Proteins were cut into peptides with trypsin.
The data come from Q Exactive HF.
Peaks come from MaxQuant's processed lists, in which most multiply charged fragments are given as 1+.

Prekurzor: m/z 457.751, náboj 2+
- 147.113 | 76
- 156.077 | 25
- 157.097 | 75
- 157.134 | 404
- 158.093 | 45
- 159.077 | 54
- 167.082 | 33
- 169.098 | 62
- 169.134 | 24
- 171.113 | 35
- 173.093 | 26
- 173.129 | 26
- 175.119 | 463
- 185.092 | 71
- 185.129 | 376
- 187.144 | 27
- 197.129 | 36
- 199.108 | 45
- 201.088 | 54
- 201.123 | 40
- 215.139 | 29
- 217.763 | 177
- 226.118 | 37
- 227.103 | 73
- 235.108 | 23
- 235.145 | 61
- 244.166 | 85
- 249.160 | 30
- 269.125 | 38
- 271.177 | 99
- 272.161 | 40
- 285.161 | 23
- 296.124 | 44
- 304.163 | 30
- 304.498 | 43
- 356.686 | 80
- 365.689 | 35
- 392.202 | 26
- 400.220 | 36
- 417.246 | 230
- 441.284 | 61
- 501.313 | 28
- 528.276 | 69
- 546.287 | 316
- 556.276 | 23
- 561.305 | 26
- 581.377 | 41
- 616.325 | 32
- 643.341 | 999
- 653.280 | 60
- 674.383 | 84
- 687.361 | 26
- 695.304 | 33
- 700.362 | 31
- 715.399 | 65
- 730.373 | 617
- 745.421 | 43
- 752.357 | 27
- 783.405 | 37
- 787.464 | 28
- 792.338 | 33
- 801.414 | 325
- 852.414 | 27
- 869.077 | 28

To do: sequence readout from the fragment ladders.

Precursor neutral mass is 913.487 Da (m/z 457.751, charge state 2+).

y series, read from the C-terminus, starting from water plus a proton (19.018):
y1 175.119: +156.101 = R
y2 304.163: +129.044 = E
y3 417.246: +113.083 = L/I
y4 546.287: +129.041 = E
y5 643.341: +97.054 = P
y6 730.373: +87.032 = S
y7 801.414: +71.041 = A
Remainder from the last y ion to MH+: 113.08 = L/I

Start at 1.007 (a proton) and follow the b series from the N-terminus:
b2 185.129: +184.122 = perhaps A + L/I (order unknown)
b3 272.161: +87.032 = S

The matching sequence is LASPELER, which has a calculated mass of 913.487 Da. Telling L from I takes more than these masses.

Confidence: very high
Assignments: 175.119: y1 | 304.163: y2 | 417.246: y3 | 546.287: y4 | 643.341: y5 | 730.373: y6 | 365.689: y6^2 | 801.414: y7 | 185.129: b2 | 272.161: b3 | 158.093: y1-NH3 | 400.220: y3-NH3 | 528.276: y4-H2O | 356.686: y6-H2O^2 | 783.405: y7-H2O | 392.202: y7-H2O^2 | 157.134: a2 | 244.166: a3 | 157.097: internal-SP-CO | 159.077: internal-AS | 167.082: internal-SP-H2O | 185.092: internal-SP | 199.108: internal-PE-CO | 227.103: internal-PE